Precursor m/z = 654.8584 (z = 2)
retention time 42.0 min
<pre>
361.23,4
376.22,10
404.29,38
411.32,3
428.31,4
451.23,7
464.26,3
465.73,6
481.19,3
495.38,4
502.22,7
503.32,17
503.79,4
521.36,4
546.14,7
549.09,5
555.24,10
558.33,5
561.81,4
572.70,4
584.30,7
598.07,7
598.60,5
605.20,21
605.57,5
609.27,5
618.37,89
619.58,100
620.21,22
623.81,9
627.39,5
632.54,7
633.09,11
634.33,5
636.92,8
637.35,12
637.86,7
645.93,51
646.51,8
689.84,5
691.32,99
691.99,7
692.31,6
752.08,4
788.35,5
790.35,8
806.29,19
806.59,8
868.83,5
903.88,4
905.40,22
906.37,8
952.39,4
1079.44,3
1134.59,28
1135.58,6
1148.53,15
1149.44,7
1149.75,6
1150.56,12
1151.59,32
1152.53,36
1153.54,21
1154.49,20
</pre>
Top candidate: [TMTpro]-VVDATTGADR [0.99]
Mods: a TMTpro tag on the N-terminus | Precursor mass error: +1.3 ppm | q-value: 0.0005 | Residues the ladder does not order: T6-G7, A8-D9
Identified fragments: y3 361.23 | a1 376.22 | b1 404.29 | y5-NH3 502.22 | b2 503.32 | b3 618.37 | y6 620.21 | precursor-H2O 2+ 645.93 | y7 691.32 | y8-H2O 788.35 | b5 790.35 | y8 806.29 | y9 905.40 | y9 iso1 906.37 | b9 1134.59 | b9 iso1 1135.58

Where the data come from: Origin (species): Streptomyces formicae. The sample: material: whole-cell biomass; medium: SFM agar; time: 5 days growth. The digestion used trypsin. Spectra were recorded on Orbitrap Eclipse using CID fragmentation. Fragments were measured at unit resolution, so match them within 0.5 m/z.